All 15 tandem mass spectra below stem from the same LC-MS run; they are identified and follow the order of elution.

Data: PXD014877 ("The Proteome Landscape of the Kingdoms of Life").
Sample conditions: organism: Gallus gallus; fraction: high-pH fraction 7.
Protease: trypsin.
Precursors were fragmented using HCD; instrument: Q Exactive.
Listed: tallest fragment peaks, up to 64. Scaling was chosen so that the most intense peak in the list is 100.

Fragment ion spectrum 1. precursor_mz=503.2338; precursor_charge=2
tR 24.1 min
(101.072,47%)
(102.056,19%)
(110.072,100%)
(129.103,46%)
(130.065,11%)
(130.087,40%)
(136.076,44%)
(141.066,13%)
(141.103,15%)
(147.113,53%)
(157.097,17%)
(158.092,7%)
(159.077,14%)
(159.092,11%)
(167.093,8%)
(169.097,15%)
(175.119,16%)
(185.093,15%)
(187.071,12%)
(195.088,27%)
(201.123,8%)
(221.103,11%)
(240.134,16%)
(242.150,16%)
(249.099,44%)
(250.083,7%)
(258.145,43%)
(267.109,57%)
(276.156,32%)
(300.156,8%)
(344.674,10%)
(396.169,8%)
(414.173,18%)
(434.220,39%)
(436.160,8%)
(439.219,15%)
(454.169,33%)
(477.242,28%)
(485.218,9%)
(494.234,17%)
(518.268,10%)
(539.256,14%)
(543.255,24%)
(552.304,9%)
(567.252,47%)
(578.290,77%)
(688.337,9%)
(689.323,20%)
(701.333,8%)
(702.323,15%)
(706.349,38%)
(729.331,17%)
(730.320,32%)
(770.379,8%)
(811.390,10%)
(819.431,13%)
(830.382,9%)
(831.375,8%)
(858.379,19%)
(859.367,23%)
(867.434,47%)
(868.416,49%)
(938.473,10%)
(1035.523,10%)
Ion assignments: imm E at 102.056 | imm H at 110.072 | y1-H2O at 129.103 | y1-NH3 at 130.087 | imm Y at 136.076 | y1 at 147.113 | a2 at 167.093 | b2 at 195.088 | y2-H2O at 258.145 | y2 at 276.156 | b5-H2O at 436.160 | y3 at 439.219 | b5 at 454.169 | prec-H2O++ at 494.234 | a6 at 539.256 | y4 at 552.304 | b6 at 567.252 | a7 at 702.323 | y6-H2O at 706.349 | b7 at 730.320 | y7 at 811.390 | b8 at 859.367 | y8 at 868.416
Peptide candidates:
1) HGSGDIYEK: 0.99

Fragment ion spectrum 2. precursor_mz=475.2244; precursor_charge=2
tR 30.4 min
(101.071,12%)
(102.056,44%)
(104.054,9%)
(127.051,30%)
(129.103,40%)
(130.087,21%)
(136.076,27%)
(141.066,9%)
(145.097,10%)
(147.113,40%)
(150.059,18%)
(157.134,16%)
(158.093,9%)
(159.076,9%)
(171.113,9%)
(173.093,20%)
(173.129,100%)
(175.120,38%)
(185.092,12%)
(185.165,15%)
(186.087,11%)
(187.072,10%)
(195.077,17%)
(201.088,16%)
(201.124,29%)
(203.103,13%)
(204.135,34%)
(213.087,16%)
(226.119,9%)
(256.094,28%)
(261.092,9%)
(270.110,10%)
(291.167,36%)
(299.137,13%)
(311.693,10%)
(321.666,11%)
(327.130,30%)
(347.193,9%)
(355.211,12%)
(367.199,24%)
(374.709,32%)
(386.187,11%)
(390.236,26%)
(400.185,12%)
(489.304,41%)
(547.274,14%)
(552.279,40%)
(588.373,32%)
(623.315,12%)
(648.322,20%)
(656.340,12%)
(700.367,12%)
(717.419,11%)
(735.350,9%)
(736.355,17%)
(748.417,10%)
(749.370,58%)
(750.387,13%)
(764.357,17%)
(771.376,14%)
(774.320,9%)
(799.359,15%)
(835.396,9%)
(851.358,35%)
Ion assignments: imm Q at 101.071 | y1-H2O at 129.103 | y1-NH3 at 130.087 | imm Y at 136.076 | y1 at 147.113 | a2 at 185.092 | internal GGA at 186.087 | b2-H2O at 195.077 | y2 at 204.135 | b2 at 213.087 | b3 at 270.110 | a4 at 299.137 | b4 at 327.130 | y3 at 367.199 | y5 at 552.279 | y6 at 623.315
Peptide candidates:
1) [Gln->pyro-Glu]-QTGGAGQYGK: 0.99

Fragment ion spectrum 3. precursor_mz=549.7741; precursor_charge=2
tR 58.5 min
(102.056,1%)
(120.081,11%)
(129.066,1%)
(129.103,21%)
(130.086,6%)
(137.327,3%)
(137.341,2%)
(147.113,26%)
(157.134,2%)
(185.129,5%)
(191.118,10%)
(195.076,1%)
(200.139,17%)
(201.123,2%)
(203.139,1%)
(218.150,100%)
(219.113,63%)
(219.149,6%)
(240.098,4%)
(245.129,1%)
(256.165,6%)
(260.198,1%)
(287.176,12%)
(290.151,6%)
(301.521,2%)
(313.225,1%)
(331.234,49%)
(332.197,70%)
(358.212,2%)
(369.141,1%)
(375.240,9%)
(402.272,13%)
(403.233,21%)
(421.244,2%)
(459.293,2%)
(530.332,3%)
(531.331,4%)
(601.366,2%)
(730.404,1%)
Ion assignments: imm E at 102.056 | y1-H2O at 129.103 | y1-NH3 at 130.086 | y1 at 147.113 | b2 at 240.098 | y2 at 260.198 | b3 at 369.141 | y4 at 459.293 | y5 at 530.332 | y6 at 601.366 | y7 at 730.404
Peptide candidates:
1) [Gln->pyro-Glu]-QQEEAAAQLK: 0.90

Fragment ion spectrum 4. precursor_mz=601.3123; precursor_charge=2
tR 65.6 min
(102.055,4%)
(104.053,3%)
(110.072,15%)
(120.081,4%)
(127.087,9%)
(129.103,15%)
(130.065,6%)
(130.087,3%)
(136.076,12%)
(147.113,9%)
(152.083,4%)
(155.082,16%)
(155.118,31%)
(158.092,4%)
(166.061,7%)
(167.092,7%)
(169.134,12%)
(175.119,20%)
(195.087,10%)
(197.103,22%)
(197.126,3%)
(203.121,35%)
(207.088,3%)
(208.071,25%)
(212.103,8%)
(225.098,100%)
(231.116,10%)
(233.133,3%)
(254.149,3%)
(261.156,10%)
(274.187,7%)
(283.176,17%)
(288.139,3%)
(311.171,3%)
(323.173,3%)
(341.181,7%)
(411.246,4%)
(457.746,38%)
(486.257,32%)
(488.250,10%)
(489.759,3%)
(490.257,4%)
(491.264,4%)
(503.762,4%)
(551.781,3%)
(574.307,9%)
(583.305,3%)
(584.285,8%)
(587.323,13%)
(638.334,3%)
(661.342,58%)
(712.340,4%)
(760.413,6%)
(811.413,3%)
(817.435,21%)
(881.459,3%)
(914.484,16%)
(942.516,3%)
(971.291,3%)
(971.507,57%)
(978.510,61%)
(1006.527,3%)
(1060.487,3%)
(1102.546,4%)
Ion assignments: imm M at 104.053 | imm H at 110.072 | internal GP-CO at 127.087 | imm Y at 136.076 | internal GP at 155.082 | y1-NH3 at 158.092 | y1 at 175.119 | a2 at 203.121 | internal GPG at 212.103 | b2 at 231.116 | internal PGV at 254.149 | y2 at 274.187 | b3 at 288.139 | internal GPGV at 311.171 | internal PGVS at 341.181 | y3 at 411.246 | y8++ at 457.746 | y9++ at 486.257 | y10++ at 551.781 | y4 at 574.307 | y5 at 661.342 | y6 at 760.413 | y7 at 817.435 | y8 at 914.484 | y9 at 971.507 | y10 at 1102.546
Peptide candidates:
1) VMGPGVSYHVR: 0.99

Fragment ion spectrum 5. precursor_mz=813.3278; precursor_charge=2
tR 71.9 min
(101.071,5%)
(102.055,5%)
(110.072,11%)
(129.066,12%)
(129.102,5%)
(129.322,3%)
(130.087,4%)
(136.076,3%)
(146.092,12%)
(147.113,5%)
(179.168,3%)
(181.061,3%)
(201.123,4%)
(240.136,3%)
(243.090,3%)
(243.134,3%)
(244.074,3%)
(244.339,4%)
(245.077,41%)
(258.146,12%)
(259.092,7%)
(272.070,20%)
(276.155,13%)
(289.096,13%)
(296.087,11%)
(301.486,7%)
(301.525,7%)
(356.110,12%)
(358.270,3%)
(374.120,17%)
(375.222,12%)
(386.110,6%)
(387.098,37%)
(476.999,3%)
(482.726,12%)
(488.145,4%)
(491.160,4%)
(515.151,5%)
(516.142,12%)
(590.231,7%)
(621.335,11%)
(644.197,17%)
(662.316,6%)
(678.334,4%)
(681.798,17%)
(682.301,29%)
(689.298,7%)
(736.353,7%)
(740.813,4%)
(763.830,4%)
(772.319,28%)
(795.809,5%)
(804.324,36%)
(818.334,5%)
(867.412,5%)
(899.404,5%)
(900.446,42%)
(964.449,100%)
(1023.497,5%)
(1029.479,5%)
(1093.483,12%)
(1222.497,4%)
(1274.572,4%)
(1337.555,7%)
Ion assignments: a1 at 101.071 | imm E at 102.055 | y1-H2O at 129.102 | y1-NH3 at 130.087 | y1 at 147.113 | internal DE at 245.077 | y2-H2O at 258.146 | internal EE at 259.092 | b2-NH3 at 272.070 | y2 at 276.155 | b2 at 289.096 | internal DEE-H2O at 356.110 | internal DEE at 374.120 | y3 at 375.222 | b3-H2O at 386.110 | b3-NH3 at 387.098 | y8++ at 482.726 | internal PMDM[Oxidation] at 491.160 | b4-H2O at 515.151 | b4-NH3 at 516.142 | internal PMDM[Oxidation]V at 590.231 | b5-H2O at 644.197 | internal PMDM[Oxidation]VV at 689.298 | y6 at 736.353 | prec-H2O++ at 804.324 | y8-CH4SO at 900.446 | y8 at 964.449 | y9 at 1093.483 | y11 at 1337.555
Peptide candidates:
1) QC[Carbamidomethyl]DEEPMDM[Oxidation]VVEK: 0.99

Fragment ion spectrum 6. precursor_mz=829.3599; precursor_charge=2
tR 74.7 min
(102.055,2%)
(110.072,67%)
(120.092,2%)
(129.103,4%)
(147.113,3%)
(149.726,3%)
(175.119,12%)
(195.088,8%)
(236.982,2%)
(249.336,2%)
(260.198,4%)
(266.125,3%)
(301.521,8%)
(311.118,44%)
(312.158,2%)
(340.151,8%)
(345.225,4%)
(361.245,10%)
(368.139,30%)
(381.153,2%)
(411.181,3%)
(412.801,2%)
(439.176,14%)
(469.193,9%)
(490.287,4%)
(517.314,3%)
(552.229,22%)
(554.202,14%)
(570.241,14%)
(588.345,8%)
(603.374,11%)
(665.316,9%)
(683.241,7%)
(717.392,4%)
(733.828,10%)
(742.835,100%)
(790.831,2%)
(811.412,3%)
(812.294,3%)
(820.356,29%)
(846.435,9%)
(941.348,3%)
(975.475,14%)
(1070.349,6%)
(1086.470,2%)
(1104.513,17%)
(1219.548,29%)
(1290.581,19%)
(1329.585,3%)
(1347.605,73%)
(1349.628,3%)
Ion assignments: imm E at 102.055 | imm H at 110.072 | y1 at 175.119 | internal HG at 195.088 | internal HGA at 266.125 | b2 at 311.118 | y3 at 345.225 | b3 at 368.139 | internal HGAD at 381.153 | a4 at 411.181 | b4 at 439.176 | y5 at 517.314 | b5 at 554.202 | y6 at 588.345 | b6 at 683.241 | y7 at 717.392 | y14-H2O++ at 733.828 | y14++ at 742.835 | b7 at 812.294 | prec-H2O++ at 820.356 | y8 at 846.435 | y9 at 975.475 | y10 at 1104.513 | y11 at 1219.548 | y12 at 1290.581 | y13-H2O at 1329.585 | y13 at 1347.605
Peptide candidates:
1) [Acetyl]-MHGADEEEEATAAVR: 0.99

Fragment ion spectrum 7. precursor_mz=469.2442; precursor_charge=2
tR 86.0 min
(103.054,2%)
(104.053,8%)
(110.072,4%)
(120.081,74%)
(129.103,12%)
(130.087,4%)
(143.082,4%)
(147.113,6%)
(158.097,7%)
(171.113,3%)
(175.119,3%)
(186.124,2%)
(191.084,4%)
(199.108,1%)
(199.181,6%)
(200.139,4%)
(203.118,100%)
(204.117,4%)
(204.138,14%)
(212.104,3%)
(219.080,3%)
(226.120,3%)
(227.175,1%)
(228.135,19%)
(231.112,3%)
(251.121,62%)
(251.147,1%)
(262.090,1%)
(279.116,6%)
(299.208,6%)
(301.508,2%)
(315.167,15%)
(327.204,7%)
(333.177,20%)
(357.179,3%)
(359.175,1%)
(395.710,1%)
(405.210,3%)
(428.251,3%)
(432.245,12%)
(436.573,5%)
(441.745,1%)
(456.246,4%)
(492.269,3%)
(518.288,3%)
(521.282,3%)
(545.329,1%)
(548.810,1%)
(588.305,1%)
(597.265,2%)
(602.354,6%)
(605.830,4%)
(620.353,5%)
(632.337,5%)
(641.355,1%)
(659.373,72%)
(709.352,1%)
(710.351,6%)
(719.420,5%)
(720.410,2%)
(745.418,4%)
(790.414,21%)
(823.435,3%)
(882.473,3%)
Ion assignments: imm M at 104.053 | imm F at 120.081 | y1-H2O at 129.103 | y1-NH3 at 130.087 | y1 at 147.113 | internal GL at 171.113 | y2-H2O at 186.124 | internal GGL at 228.135 | a2 at 251.121 | b2 at 279.116 | y3-H2O at 315.167 | internal GGLV at 327.204 | y3 at 333.177 | internal MGGL at 359.175 | y8++ at 395.710 | y4 at 432.245 | y5 at 545.329 | y6 at 602.354 | y7 at 659.373 | y8 at 790.414
Peptide candidates:
1) FMGGLVEGK: 0.99

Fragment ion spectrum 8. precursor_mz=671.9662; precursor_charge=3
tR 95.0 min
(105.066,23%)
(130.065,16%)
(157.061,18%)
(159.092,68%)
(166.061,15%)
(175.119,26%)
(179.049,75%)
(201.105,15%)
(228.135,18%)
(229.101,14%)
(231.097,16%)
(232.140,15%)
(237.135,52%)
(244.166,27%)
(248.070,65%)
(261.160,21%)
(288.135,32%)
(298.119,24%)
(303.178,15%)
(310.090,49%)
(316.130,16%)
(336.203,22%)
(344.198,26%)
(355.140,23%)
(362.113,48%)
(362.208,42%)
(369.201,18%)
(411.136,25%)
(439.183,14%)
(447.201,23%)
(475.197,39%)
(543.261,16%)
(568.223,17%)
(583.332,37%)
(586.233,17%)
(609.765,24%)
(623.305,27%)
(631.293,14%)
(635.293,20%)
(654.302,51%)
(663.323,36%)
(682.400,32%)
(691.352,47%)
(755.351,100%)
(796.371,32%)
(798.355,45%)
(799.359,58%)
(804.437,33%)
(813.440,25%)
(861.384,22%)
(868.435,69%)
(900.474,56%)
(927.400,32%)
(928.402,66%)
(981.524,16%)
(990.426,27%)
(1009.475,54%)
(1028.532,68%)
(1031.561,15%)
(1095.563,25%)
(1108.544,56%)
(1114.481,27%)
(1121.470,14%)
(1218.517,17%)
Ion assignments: y2 at 244.166 | b4-H2O at 439.183 | b5-H2O at 568.223 | b5 at 586.233 | y10++ at 609.765 | y5 at 631.293 | b7 at 796.371 | y7 at 861.384 | y8 at 990.426 | y9 at 1121.470 | y10 at 1218.517
Peptide candidates:
1) EPTEEPLPMETEEEEPK: 0.90
Apparently also in the isolation window: EWGASMVTLHGR [z=2] - y1 at 175.119 | y2 at 232.140 | b2 at 316.130 | y3 at 369.201 | y5 at 583.332 | y6 at 682.400 | y7 at 813.440 | y8 at 900.474 | y10 at 1028.532

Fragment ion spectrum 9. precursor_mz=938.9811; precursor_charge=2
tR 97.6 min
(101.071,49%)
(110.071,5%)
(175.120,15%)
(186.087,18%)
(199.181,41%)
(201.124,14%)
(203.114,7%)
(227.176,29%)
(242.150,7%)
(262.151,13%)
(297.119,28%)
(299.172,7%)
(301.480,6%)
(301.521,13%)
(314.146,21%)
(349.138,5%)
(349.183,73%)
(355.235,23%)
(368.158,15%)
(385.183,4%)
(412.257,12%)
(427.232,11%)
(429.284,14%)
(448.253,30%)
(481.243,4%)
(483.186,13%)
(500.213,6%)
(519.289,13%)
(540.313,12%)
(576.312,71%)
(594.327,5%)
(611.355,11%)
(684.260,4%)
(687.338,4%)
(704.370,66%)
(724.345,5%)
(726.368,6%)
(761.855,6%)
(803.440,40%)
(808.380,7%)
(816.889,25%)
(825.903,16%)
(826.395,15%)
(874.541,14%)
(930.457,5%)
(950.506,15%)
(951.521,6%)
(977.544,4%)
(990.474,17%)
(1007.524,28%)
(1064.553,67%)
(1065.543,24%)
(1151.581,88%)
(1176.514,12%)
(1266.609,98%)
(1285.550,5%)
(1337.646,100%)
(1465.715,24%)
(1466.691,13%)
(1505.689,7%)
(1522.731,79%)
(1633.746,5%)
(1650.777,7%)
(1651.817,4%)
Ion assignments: imm Q at 101.071 | y1 at 175.120 | internal QG at 186.087 | a2 at 199.181 | b2 at 227.176 | internal LQ at 242.150 | y2 at 262.151 | internal LQG at 299.172 | internal QGQ at 314.146 | y3 at 349.183 | b3 at 355.235 | internal QGQA at 385.183 | b4 at 412.257 | internal LQGQ at 427.232 | y4 at 448.253 | y5 at 519.289 | b5 at 540.313 | y6 at 576.312 | b6-NH3 at 594.327 | b6 at 611.355 | y7-NH3 at 687.338 | y7 at 704.370 | y15-H2O++ at 724.345 | y8 at 803.440 | y17-H2O++ at 816.889 | y17++ at 825.903 | prec-NH3++ at 930.457 | y9 at 950.506 | y10 at 1007.524 | y11 at 1064.553 | y12 at 1151.581 | y13 at 1266.609 | y14 at 1337.646 | y15 at 1465.715 | y16-NH3 at 1505.689 | y16 at 1522.731 | y17-NH3 at 1633.746 | y17 at 1650.777
Peptide candidates:
1) LLQGQADSGGFVQGAVSSR: 0.99

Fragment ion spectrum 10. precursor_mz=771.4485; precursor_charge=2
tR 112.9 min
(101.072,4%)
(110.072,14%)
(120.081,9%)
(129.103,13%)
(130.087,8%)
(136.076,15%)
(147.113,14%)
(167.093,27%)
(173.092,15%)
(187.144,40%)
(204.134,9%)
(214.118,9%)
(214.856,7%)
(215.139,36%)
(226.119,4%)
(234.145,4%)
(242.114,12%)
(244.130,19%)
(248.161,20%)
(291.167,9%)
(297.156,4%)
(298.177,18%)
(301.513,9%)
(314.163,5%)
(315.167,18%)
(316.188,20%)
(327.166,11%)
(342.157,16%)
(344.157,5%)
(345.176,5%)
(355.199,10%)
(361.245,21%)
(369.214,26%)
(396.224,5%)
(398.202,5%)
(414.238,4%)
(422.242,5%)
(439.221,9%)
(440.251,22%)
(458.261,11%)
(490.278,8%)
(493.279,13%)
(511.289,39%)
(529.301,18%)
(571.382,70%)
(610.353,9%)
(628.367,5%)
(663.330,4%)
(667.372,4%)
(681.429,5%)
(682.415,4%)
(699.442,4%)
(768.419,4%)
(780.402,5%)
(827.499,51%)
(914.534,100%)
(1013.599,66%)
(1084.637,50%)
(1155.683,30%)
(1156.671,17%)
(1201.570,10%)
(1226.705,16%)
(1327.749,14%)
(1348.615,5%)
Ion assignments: imm Q at 101.072 | y1-H2O at 129.103 | y1-NH3 at 130.087 | y1 at 147.113 | internal TA at 173.092 | a2 at 187.144 | internal AAA at 214.118 | b2 at 215.139 | internal QP at 226.119 | internal TAA at 244.130 | y2 at 248.161 | internal AQP at 297.156 | b3-H2O at 298.177 | internal TAAA at 315.167 | b3 at 316.188 | internal SGAQ at 344.157 | y3 at 361.245 | b4-H2O at 369.214 | b5-H2O at 440.251 | b5 at 458.261 | b6-H2O at 511.289 | b6 at 529.301 | y5 at 571.382 | b7-H2O at 610.353 | b7 at 628.367 | y6-H2O at 681.429 | y6-NH3 at 682.415 | y6 at 699.442 | y8 at 827.499 | y9 at 914.534 | y10 at 1013.599 | y11 at 1084.637 | y12 at 1155.683 | y13 at 1226.705 | y14 at 1327.749
Peptide candidates:
1) TLTAAAVSGAQPILTK: 0.99

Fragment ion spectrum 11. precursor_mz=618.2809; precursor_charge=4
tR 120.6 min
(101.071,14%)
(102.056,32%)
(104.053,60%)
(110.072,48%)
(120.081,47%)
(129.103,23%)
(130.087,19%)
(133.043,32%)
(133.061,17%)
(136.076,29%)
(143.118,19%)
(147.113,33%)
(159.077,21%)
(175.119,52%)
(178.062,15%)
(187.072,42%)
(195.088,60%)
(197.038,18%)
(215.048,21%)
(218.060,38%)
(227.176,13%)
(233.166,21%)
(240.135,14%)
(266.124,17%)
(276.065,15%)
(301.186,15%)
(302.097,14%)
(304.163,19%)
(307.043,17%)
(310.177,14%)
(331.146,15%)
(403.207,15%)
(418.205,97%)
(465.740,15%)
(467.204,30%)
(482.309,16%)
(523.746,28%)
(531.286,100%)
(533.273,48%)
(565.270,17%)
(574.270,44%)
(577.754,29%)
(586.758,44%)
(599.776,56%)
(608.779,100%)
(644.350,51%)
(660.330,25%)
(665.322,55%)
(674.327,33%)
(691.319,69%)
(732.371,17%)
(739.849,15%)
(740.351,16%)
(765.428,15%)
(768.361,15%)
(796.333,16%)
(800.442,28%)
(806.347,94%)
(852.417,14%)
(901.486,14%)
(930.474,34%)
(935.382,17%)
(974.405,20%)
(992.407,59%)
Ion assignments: imm Q at 101.071 | imm E at 102.056 | imm M at 104.053 | imm H at 110.072 | imm C(cam) at 133.043 | internal GE-CO at 159.077 | y1 at 175.119 | internal GE at 187.072 | b2 at 195.088 | b3 at 266.124 | internal DC[Carbamidomethyl] at 276.065 | internal GED at 302.097 | y2 at 304.163 | y3 at 418.205 | b8++ at 467.204 | b9++ at 523.746 | y4 at 531.286 | b10-H2O++ at 565.270 | b10++ at 574.270 | b11-H2O++ at 608.779 | b12-H2O++ at 665.322 | b12++ at 674.327 | y5 at 691.319 | b13++ at 739.849 | b13++ isotope at 740.351 | b14++ at 768.361 | y6 at 806.347 | y7 at 935.382 | y8-H2O at 974.405 | y8 at 992.407
Peptide candidates:
1) GHAEC[Carbamidomethyl]LQHLTSLMGEDC[Carbamidomethyl]LNER: 0.99
Apparently also in the isolation window: GC[Carbamidomethyl]IFLDSC[Carbamidomethyl]TGVIQNNR [z=3] - b2 at 218.060 | b3 at 331.146 | y3 at 403.207 | y5 at 644.350 | y7 at 800.442 | y8 at 901.486

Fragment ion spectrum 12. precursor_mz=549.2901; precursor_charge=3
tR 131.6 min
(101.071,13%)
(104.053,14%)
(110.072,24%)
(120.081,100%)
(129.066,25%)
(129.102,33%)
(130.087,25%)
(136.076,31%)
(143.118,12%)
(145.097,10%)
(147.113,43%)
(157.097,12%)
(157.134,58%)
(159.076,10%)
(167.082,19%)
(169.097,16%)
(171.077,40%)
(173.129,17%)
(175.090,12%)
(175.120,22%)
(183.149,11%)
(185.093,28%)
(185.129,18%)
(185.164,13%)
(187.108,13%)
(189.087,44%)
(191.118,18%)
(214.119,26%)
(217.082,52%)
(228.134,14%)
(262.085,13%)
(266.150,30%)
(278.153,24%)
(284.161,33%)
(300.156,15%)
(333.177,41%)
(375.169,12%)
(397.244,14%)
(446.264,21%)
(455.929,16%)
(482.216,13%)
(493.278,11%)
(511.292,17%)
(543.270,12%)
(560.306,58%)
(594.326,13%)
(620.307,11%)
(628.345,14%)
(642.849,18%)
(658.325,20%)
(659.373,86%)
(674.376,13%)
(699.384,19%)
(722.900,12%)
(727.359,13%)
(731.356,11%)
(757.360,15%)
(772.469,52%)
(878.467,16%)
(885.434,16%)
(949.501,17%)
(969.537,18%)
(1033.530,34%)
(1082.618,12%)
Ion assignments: imm M at 104.053 | y1-H2O at 129.102 | y1-NH3 at 130.087 | y1 at 147.113 | a2 at 189.087 | b2 at 217.082 | internal LGG at 228.134 | internal GGM[Oxidation] at 262.085 | internal PSV-H2O at 266.150 | internal PSV at 284.161 | internal IGE at 300.156 | y3 at 333.177 | internal LGGM[Oxidation] at 375.169 | internal PSVL at 397.244 | y4 at 446.264 | internal PSVLGG at 511.292 | y5 at 560.306 | y6 at 659.373 | b8 at 727.359 | y7 at 772.469 | y10-CH4SO at 969.537 | y10 at 1033.530 | y11-CH4SO at 1082.618
Peptide candidates:
1) TDPSVLGGM[Oxidation]IVNIGEK: 0.90

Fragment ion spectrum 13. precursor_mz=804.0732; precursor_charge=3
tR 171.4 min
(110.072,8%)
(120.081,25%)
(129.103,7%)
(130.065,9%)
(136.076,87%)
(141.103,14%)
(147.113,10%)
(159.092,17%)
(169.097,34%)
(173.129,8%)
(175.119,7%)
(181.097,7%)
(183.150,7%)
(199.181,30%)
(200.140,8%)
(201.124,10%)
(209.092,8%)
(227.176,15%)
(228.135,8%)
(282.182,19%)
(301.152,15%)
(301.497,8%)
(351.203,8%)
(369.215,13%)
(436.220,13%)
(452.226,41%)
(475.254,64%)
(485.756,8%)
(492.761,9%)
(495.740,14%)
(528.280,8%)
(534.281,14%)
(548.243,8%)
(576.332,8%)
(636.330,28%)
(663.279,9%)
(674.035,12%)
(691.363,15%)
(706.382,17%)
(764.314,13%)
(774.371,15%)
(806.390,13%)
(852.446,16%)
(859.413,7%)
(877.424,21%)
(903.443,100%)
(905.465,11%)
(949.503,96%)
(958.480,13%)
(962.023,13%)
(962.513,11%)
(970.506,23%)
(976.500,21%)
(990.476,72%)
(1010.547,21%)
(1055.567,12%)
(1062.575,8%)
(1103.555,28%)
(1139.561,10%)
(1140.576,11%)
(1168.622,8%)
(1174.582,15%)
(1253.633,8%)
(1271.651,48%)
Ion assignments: imm F at 120.081 | y1-H2O at 129.103 | imm Y at 136.076 | internal PA-CO at 141.103 | y1 at 147.113 | internal PA at 169.097 | internal LS-CO at 173.129 | a2 at 199.181 | internal LS at 201.124 | b2 at 227.176 | internal PAL at 282.182 | internal PALS at 369.215 | y8++ at 452.226 | y9++ at 495.740 | y5 at 576.332 | y12++ at 636.330 | y6 at 691.363 | y7 at 806.390 | b8-H2O at 859.413 | b8 at 877.424 | y8 at 903.443 | b9-H2O at 958.480 | b9 at 976.500 | y9 at 990.476 | y10 at 1103.555 | b10 at 1139.561 | y12-H2O at 1253.633 | y12 at 1271.651
Peptide candidates:
1) LLSSAFEEVYPALSPDDQTSLK: 0.99

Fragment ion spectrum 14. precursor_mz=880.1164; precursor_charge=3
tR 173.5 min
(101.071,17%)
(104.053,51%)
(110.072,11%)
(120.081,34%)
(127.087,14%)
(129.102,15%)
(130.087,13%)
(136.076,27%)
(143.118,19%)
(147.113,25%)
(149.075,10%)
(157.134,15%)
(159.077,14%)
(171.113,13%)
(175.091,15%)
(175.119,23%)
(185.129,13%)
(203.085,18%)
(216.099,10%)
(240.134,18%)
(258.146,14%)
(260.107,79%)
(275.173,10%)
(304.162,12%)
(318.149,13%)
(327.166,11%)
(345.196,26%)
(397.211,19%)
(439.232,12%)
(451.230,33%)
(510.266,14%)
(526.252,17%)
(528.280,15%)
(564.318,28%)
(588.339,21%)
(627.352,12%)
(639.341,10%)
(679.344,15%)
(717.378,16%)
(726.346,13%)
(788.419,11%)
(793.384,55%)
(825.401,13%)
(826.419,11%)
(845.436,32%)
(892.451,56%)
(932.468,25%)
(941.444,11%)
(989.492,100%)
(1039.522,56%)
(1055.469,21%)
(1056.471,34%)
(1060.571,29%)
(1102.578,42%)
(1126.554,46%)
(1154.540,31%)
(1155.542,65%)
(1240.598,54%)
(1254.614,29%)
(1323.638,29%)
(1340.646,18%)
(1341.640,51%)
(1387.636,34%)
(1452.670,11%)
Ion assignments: imm Q at 101.071 | y1-H2O at 129.102 | y1-NH3 at 130.087 | imm Y at 136.076 | y1 at 147.113 | internal SGA at 216.099 | b3-H2O at 240.134 | b3 at 258.146 | b6-H2O at 439.232 | b7-H2O at 510.266 | b7 at 528.280 | y6 at 588.339 | b8 at 627.352 | y7 at 717.378 | y8 at 788.419 | y9 at 845.436 | y10 at 932.468 | y11 at 989.492 | y12 at 1102.578
Peptide candidates:
1) GSLAGAAVYVAYDQGLLGSGAEGAEALK: 0.90

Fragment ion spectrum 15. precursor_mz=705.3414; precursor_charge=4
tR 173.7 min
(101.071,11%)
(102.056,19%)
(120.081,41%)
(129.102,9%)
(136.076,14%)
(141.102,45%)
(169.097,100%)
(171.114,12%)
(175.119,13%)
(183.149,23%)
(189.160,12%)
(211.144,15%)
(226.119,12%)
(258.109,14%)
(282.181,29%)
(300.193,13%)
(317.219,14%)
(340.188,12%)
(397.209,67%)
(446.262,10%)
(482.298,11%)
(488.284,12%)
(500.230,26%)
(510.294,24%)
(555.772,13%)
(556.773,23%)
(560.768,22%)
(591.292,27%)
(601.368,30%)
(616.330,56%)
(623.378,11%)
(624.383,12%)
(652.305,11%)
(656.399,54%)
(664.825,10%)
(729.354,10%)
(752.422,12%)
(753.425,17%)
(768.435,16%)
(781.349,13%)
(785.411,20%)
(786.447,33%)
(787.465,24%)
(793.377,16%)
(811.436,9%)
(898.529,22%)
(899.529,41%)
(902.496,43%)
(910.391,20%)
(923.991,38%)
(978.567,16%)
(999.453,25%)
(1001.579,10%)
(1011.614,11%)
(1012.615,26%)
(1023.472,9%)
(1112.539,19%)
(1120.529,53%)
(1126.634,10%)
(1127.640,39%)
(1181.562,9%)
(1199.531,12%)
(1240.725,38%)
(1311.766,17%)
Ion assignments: imm Q at 101.071 | imm E at 102.056 | imm F at 120.081 | imm Y at 136.076 | y1 at 175.119 | b9++ at 555.772 | y9++ at 560.768 | b10++ at 591.292 | y5 at 652.305 | b11++ at 664.825 | y6 at 781.349 | b13++ at 793.377 | y7 at 910.391 | y8 at 1023.472 | y9 at 1120.529
Peptide candidates:
1) SYHHLFPLDAFQEIPLEEYQGER: 0.90